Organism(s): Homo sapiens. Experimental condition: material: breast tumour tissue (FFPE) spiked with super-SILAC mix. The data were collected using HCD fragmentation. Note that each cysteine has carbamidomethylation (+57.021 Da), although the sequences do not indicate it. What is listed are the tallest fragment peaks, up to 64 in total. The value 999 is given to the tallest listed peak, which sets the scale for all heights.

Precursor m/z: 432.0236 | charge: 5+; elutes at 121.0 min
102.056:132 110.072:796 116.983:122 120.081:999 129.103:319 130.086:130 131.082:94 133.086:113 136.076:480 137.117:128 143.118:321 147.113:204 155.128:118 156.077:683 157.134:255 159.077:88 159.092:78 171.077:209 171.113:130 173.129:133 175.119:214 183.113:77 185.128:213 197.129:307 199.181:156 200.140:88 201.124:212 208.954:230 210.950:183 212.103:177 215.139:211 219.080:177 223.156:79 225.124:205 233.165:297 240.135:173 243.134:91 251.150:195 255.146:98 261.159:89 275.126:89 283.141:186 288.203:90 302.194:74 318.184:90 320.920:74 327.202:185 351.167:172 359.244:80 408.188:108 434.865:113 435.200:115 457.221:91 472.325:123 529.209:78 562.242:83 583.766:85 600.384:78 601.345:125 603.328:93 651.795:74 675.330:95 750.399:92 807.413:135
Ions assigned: 156.077 = y1; 255.146 = y2; 562.242 = y4; 675.330 = y5; 457.221 = y7++; 651.795 = y10++; 434.865 = y10+++; 243.134 = b2; 225.124 = b2-H2O; 102.056 = a1; 215.139 = a2; 110.072 = immonium H; 120.081 = immonium F; 435.200 = y10+++ isotope
ID: ELGSGLALIHHN(deam)THLCFVH
P(correct): 0.85
Close rivals: ELGSGLALIHHNTHLCFVH selected as M+1 (0.05)
Calculated monoisotopic mass: 2155.0633 Da; Intensity explained: 33%; From protein: Receptor tyrosine-protein kinase erbB-2 (ERBB2, P04626); Protein positions: 460-478; Taxon: Homo sapiens; Precursor neutral mass: 2155.082 Da; Residues whose order the peaks leave open: E1-L2, G3-I9, H10-N12, T13-H14, C16-F17